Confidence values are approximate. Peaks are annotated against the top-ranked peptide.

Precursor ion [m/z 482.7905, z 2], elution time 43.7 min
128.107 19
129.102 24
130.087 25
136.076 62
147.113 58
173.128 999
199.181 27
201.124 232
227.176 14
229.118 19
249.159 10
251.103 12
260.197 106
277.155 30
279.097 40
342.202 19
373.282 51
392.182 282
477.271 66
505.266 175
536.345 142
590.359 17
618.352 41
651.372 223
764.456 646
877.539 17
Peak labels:
147.11: y1+ +K
260.20: y2+ +I
373.28: y3+ +L
536.35: y4+ +Y
651.37: y5+ +D
764.46: y6+ +L
877.54: y7+ +L
201.12: b2+ +SL
129.10: y1-H2O+
130.09: y1-NH3+
173.13: a2+
199.18: LL-CO internal
227.18: LL internal
229.12: LD internal
249.16: YL-CO internal
251.10: DY-CO internal
277.16: YL internal
279.10: DY internal
342.20: LLD internal
392.18: LDY internal
505.27: LLDY internal
136.08: immonium Y
Proposed peptide: SLLDYLIK
Posterior probability: 0.99
Not ruled out: n/a
Modifications: none
Monoisotopic mass: 963.5641 Da
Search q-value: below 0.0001
Protein's organism: Cellulophaga lytica

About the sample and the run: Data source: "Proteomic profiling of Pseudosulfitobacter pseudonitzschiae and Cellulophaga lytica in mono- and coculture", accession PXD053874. The study's record names Cellulophaga lytica and Pseudosulfitobacter pseudonitzschiae. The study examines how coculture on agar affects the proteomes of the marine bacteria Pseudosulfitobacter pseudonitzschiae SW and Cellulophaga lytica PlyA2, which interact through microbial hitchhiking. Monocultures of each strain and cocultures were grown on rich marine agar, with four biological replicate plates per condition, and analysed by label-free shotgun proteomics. Recorded for this sample: material: cells from agar colonies; medium: RMAR agar (1.2% agar). Digestion protease: trypsin. The peptide ions were fragmented by HCD; the mass spectrometer was Orbitrap Exploris 480.